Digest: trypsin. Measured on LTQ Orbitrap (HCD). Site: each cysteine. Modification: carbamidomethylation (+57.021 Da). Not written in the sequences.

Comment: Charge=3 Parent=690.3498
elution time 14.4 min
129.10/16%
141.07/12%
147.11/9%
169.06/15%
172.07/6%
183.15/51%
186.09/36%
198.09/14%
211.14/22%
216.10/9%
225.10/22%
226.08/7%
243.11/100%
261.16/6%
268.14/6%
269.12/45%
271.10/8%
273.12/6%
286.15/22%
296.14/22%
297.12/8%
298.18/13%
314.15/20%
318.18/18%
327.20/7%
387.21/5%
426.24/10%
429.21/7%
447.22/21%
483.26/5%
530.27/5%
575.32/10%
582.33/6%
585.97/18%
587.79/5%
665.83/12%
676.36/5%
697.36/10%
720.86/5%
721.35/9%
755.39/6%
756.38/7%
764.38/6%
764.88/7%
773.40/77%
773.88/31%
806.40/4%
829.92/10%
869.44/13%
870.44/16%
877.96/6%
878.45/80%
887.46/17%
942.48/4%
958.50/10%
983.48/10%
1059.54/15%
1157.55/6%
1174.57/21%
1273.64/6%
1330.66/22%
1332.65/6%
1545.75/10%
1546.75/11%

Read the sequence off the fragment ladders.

Precursor m/z 690.3498 at 3+ works out to 2068.028 Da neutral mass.

y ladder, starting at 19.018 for water plus a proton, read from the C-terminus:
y1 147.11: +128.09 = K
y2 261.16: +114.05 = N
y3 318.18: +57.02 = G
y4 447.22: +129.04 = tentatively E
y5 575.32: +128.10 = K
y6 676.36: +101.04 = T
y8 887.46: +211.10 = maybe N + P; order not shown
y9 958.50: +71.04 = A
y10 1059.54: +101.04 = T
y11 1174.57: +115.03 = D
y12 1273.64: +99.07 = V
y13 1330.66: +57.02 = G
y15 1545.75: +215.09 = maybe N + T, or Q + S; order not shown
The last y ion falls 523.28 short of MH+, which corresponds to a gap, not read here

b ladder (N-terminus first), start = proton (1.007):
b2 186.09: +185.08 = maybe A + N, or G + Q; order not shown
b3 243.11: +57.02 = G
b4 314.15: +71.04 = A

From b 314.15, y 1545.75 and the neutral mass: 210.14 = maybe L/I + P; order not shown

Result: <185.08>GA<210.14><215.09>GVDTA<211.10>TK<129.04>GNK, incomplete where a mass is shown.

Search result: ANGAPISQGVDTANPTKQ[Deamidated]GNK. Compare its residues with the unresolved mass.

AN weighs 185.080, for the gap of 185.08.
PI weighs 210.137, for the gap of 210.14.
SQ weighs 215.091, for the gap of 215.09.
NP weighs 211.096, for the gap of 211.10.
Q[Deamidated] weighs 129.043, for the gap of 129.04.
The peptide's calculated mass is 2068.019 Da.

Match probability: 0.98
Annotated peaks: y1-H2O (129.10); y1 (147.11); b2-NH3 (169.06); int. NG (172.07); int. PI-CO (183.15); b2 (186.09); int. SQ-H2O (198.09); int. PI (211.14); int. SQ (216.10); b3-H2O (225.10); b3-NH3 (226.08); b3 (243.11); y2 (261.16); int. SQG (273.12); a4 (286.15); b4-H2O (296.14); b4-NH3 (297.12); int. PIS (298.18); b4 (314.15); y3 (318.18); int. PTK (327.20); y7 2+ (387.21); int. PISQ (426.24); y4-H2O (429.21); y4 (447.22); int. PISQG (483.26); y10 2+ (530.27); y5 (575.32); int. PISQGV (582.33); y11 2+ (587.79); y13 2+ (665.83); y6 (676.36); y14-H2O 2+ (720.86); y15-H2O 2+ (764.38); y15-H2O 2+ 13C (764.88); y16 2+ (829.92); y8-H2O (869.44); y8-NH3 (870.44); y17 2+ (878.45); y8 (887.46); y19 2+ (942.48); y9 (958.50); y10 (1059.54); y11-NH3 (1157.55); y11 (1174.57); y12 (1273.64); y13 (1330.66); y15 (1545.75); y15 13C (1546.75)